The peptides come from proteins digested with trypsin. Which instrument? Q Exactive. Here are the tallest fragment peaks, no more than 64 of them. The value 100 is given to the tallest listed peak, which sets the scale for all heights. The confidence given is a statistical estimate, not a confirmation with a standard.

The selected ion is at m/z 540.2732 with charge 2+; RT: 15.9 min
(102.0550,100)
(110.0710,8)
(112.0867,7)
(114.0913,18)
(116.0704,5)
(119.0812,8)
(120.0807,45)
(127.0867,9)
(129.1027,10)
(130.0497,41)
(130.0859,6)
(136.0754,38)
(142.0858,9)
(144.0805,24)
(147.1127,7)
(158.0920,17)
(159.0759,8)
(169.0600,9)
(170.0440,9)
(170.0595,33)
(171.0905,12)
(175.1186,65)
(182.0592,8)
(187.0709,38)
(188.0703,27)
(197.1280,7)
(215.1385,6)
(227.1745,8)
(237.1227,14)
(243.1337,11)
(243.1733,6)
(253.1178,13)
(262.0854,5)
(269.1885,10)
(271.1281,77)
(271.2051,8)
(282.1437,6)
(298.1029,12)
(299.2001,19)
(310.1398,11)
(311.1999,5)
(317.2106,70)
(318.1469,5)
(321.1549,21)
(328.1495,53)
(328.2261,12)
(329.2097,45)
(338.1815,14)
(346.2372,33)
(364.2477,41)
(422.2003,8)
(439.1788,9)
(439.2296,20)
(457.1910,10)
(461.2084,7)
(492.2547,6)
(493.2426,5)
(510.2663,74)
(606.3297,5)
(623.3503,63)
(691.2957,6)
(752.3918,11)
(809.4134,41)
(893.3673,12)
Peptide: (fo)-LEGEIATYR
Probability correct: 90%
Monoisotopic mass: 1078.5295 Da | Precursor mass error: +2.2 ppm | Explained intensity: 56% | Backbone bonds with an ion: 8 of 8 | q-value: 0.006 | Precursor neutral mass: 1078.532 Da | Residues whose order the peaks leave open: none
Annotated peaks:
175.12 y1
338.18 y2
439.23 y3
510.27 y4
623.35 y5
752.39 y6
809.41 y7
142.09 b1
271.13 b2
328.15 b3
457.19 b4
158.09 y1-NH3
321.15 y2-NH3
422.20 y3-NH3
492.25 y4-H2O
493.24 y4-NH3
253.12 b2-H2O
310.14 b3-H2O
439.18 b4-H2O
114.09 a1
243.13 a2
159.08 internal EG-CO
169.06 internal EG-H2O
187.07 internal EG
102.06 Imm-E
112.09 Imm-R-NH3
136.08 Imm-Y